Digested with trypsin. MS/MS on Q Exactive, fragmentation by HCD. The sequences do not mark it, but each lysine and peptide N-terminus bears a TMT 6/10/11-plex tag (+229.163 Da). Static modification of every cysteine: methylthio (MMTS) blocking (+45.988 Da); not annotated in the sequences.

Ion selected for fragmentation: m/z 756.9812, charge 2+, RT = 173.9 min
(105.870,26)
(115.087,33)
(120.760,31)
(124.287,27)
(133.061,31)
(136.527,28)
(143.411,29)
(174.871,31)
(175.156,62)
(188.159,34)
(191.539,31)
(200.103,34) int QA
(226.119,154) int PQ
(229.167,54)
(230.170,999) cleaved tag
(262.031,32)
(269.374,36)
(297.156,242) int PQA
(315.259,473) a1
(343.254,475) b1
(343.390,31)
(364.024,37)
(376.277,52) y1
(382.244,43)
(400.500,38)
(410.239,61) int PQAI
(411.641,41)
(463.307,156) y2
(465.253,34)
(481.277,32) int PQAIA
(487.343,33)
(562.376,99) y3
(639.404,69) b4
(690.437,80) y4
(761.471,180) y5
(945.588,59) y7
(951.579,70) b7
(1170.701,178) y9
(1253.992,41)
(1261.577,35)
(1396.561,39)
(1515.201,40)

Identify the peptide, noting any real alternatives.
IPQAIAQVSK (99%)